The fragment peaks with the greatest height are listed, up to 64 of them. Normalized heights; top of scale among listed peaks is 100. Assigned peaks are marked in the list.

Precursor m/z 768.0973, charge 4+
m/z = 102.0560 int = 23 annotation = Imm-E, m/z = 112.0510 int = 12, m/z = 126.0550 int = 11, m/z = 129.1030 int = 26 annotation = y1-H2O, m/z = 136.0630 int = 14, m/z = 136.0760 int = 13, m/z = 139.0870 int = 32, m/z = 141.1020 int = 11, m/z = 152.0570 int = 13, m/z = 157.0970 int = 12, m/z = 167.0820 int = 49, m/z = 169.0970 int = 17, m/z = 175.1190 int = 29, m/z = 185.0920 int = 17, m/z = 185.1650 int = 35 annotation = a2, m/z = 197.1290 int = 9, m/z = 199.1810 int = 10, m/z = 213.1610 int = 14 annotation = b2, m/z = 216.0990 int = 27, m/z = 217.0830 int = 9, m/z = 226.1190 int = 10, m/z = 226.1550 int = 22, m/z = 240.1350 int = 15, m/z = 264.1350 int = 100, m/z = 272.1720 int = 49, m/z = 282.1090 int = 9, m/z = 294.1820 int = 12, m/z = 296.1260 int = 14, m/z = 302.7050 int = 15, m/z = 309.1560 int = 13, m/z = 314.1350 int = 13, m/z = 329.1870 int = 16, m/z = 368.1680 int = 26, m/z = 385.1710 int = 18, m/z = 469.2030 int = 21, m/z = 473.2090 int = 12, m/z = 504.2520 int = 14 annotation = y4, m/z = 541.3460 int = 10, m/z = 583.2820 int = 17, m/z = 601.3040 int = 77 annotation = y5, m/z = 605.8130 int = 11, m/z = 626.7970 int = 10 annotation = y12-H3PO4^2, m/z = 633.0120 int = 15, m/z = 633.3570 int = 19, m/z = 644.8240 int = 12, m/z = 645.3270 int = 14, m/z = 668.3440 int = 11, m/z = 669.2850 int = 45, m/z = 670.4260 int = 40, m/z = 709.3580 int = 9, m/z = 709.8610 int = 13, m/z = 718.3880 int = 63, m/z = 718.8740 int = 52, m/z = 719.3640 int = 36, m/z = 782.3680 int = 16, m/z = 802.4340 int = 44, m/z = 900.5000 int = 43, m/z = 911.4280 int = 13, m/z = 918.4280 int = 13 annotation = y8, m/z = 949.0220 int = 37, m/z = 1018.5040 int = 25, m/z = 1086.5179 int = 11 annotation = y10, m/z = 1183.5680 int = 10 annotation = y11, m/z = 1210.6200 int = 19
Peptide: VIPAAGGDAEIEPSEAPDS[Phospho]PPATSEPPMEK - low / VIPAAGGDAEIEPS[Phospho]EAPDSPPATSEPPMEK - very low
These differ only in where the modification sits.

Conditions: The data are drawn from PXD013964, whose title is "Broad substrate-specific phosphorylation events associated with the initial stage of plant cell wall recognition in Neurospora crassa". Sampled organism(s): Neurospora crassa. Recorded for this sample: strain: FGSC 2489; genotype: wild type; medium: Vogel's salts, pre-grown on 2% sucrose; treatment: D-xylose; dose: 2 mM; time: 2 minute; extract: IMAC phosphopeptide enrichment. The peptides come from proteins digested with trypsin. The instrument used was Q Exactive.